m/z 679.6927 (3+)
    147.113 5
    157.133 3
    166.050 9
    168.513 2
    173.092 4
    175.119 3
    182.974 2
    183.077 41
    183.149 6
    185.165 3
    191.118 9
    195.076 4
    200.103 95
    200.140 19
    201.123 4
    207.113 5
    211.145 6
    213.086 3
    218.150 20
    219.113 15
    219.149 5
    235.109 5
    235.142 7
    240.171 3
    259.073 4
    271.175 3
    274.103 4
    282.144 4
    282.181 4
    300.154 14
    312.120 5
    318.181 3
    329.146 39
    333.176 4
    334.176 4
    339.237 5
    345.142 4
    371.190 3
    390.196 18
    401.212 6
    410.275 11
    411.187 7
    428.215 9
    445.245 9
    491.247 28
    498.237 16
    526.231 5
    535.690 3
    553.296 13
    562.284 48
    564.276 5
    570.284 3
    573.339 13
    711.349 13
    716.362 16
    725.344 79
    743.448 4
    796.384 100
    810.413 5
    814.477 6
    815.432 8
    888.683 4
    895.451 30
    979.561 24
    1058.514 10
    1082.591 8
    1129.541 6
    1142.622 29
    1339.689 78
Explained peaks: 147.11 = y1; 173.09 = int AT; 183.08 = b2-NH3; 183.15 = int PL-CO; 200.10 = b2; 200.14 = y2-H2O; 201.12 = y2-NH3; 207.11 = int AY-CO; 211.15 = int PL; 218.15 = y2; 235.11 = int AY; 271.18 = int AAK; 274.10 = int TGD; 282.14 = int EVA-H2O; 282.18 = int PLA; 300.15 = int EVA; 312.12 = b3-NH3; 329.15 = b3; 333.18 = y3; 334.18 = int AYV; 339.24 = int KPL; 345.14 = int ATGD; 371.19 = int EVAA; 390.20 = y4; 410.28 = int AKPL; 411.19 = b4-NH3; 428.22 = b4; 445.25 = int PLAY; 491.25 = y5; 562.28 = y6; 570.28 = b6; 725.34 = y7; 796.38 = y8; 815.43 = b16-H2O^2; 895.45 = y9; 979.56 = b10; 1058.51 = y10; 1129.54 = y11; 1142.62 = b11; 1339.69 = y13
Possible identities:
- AQEVAAKPLAYVAYATGDAK: 0.99
Modifications: none
Chemical formula: C92H145N23O29
Calculated monoisotopic mass: 2036.0579 Da
Explained intensity: 81%
Backbone bonds with an ion: 16 of 19
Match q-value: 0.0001
Source protein: Histidine--tRNA ligase (hisS, A0A060HMQ5)
Species: Nitrososphaera viennensis
Neutral mass: 2036.056 Da
Stretches of unproven order: A1-Q2, P8-L9

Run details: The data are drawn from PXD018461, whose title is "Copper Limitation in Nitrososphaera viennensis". The biological source of the sample is Nitrososphaera viennensis EN76. Digestion protease: trypsin. Spectrometer: Q Exactive Plus. Multiply charged fragments may be listed at their singly charged m/z, since the data were charge-deconvoluted.